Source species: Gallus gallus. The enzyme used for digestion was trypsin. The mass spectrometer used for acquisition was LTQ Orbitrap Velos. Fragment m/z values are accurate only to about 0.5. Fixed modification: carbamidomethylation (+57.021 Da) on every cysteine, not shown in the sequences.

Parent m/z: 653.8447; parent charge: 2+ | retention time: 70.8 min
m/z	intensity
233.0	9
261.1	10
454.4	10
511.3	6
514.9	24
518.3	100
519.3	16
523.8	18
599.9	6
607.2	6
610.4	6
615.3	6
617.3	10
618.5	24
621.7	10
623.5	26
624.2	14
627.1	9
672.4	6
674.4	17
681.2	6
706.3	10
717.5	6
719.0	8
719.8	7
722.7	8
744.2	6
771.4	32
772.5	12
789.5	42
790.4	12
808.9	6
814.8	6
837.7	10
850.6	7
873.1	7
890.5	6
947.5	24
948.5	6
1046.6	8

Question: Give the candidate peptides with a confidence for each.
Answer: FLVGTDGVPVM(ox)R
Estimated probability: 99%

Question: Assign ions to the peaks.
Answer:
mz,ion
233.0,a2
261.1,b2
514.9,y10-18^2
518.3,y4 or b5
523.8,y10^2
615.3,b6-18
617.3,y5
672.4,b7-18
674.4,y6
771.4,b8-18
772.5,b8-18 iso1
789.5,y7 or b8
890.5,y8
947.5,y9
948.5,y9 iso1
1046.6,y10

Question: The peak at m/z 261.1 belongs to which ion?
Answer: The annotation at m/z 261.1 is b2, which stands for the first 2 residues (FL), charge 1+.

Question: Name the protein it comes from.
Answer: Glutathione peroxidase (GPX3, A0A8V0YPP2), residues 193 to 204.